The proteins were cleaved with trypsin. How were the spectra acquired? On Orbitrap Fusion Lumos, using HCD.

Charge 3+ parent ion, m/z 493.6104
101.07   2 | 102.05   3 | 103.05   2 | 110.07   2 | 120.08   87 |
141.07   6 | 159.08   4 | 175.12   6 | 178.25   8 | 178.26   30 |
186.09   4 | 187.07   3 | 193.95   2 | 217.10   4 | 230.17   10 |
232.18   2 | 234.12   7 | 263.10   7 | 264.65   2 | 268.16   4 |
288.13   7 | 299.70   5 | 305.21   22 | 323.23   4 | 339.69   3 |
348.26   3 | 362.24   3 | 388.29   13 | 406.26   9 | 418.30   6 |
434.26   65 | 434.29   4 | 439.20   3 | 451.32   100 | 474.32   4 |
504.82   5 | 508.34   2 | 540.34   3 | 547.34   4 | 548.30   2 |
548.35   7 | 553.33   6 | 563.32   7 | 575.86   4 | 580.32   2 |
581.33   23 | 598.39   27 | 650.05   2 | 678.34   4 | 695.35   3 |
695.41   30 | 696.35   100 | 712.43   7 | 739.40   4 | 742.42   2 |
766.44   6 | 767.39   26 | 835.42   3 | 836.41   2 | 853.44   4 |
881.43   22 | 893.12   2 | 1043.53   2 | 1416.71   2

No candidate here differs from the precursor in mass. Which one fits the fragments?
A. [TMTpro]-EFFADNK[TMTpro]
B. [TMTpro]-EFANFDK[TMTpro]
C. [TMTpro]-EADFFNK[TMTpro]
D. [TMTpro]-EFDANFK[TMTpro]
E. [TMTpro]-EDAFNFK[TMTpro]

(D)
Matching the b and y ions to the spectrum gives 3 for A, 3 for B, 4 for C, 9 for D and 7 for E.

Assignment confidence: 98%
Identified fragments: 696.35 b3; 451.32 y1; 120.08 imm F; 434.26 b1; 695.41 y3-NH3; 598.39 y2; 767.39 b4; 581.33 b2; 305.21 cleaved tag; 881.43 b5; 406.26 a1; 563.32 b2-H2O; 263.10 FD internal; 712.43 y3; 553.33 a2; 766.44 y4-NH3; 299.70 y2^2+; 853.44 a5; 739.40 a4; 186.09 AN internal; 159.08 DA-CO internal; 434.29 y1-NH3; 678.34 b3-H2O; 187.07 DA internal; 102.05 imm E